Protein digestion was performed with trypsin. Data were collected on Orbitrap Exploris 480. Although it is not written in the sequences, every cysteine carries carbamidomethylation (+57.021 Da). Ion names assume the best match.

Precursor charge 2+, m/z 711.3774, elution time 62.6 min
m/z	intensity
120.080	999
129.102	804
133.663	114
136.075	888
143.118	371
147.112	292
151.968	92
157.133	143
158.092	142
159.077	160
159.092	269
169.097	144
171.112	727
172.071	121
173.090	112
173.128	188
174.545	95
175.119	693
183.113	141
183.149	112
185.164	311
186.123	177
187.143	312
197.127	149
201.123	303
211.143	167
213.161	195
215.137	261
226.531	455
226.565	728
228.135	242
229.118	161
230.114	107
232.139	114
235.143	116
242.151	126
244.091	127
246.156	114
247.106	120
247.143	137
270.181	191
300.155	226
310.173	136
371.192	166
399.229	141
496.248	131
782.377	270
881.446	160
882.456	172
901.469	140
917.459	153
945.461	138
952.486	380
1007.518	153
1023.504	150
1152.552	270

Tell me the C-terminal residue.
Lysine, i.e. K.

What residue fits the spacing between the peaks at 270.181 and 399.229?
For a gap of 129.048, the match is glutamate (E), with residue mass 129.043.

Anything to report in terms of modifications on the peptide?
No, none.

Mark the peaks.
  136.075 Imm-Y
  129.102 y1-H2O
  171.112 b2
  952.486 y8
  143.118 a2
  147.112 y1
  1152.552 y10
  782.377 y6
  159.092 Imm-W
  300.155 internal AVE
  270.181 b3
  882.456 y7 isotope
  371.192 internal AVEA
  881.446 y7
  1023.504 y9
  399.229 b4
  310.173 y2
  496.248 y3
  242.151 internal AAV

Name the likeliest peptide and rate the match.
VAVEAAVAQSWYK
Posterior probability: 99%
Not ruled out: none close